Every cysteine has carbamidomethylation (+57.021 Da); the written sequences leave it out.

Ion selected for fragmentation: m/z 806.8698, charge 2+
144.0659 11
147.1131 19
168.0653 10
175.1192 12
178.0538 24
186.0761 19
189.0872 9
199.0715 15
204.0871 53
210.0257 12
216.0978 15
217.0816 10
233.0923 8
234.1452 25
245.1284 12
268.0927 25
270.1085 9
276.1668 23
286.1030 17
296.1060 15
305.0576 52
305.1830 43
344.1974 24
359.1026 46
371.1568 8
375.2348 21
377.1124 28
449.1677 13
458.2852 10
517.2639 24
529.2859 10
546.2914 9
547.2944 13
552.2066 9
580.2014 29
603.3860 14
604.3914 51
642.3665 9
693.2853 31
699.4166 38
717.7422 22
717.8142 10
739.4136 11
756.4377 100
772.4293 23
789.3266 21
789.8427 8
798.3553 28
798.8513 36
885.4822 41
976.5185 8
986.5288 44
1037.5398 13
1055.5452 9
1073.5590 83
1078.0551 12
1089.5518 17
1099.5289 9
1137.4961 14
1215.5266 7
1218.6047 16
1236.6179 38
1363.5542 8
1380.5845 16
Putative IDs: none found

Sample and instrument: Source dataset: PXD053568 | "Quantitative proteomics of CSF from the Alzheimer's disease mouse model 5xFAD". This one is from Mus musculus. The sample: material: cerebrospinal fluid. The proteins were cleaved with trypsin. Setup: Q Exactive HF, HCD.